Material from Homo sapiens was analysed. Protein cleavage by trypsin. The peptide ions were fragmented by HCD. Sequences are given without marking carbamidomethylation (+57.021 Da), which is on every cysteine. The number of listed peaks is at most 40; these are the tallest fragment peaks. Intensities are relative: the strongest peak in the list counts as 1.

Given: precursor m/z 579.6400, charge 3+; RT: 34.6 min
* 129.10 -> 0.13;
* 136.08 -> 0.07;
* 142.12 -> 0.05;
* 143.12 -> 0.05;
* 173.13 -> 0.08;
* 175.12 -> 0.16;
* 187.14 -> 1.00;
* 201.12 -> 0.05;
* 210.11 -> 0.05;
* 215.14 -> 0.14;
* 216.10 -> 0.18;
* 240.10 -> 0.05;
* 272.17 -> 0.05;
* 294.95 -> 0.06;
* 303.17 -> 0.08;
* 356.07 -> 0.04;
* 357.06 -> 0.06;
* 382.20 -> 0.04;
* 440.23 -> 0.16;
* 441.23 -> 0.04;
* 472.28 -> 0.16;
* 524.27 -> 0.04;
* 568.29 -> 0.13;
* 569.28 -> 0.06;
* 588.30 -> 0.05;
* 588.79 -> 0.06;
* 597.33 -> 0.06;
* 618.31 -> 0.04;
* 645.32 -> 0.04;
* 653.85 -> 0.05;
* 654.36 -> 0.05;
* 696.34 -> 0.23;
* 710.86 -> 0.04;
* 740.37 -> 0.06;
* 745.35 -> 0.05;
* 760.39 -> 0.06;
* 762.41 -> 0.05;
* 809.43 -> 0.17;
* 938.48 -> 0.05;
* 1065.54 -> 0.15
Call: TITNLQQQIQQHQR selected as M+1 [0.90]
Mods: none
Elemental formula: C72H122N26O24
Theoretical neutral mass: 1734.9125 Da
Explained intensity: 63%
Backbone bonds with an ion: 10 of 13
From protein: Trinucleotide repeat-containing gene 6C protein (TNRC6C, Q9HCJ0)
Residues whose order the peaks leave open: T1-I2, L5-Q6
Marked peaks: 175.12: y1 | 187.14: a2 | 215.14: b2 | 216.10: int(TN) | 303.17: y2 | 440.23: y3 | 568.29: y4 | 588.79: y9-NH3^2 | 653.85: y10^2 | 654.36: y10^2 isotope | 696.34: y5 | 710.86: y11^2 | 809.43: y6 | 1065.54: y8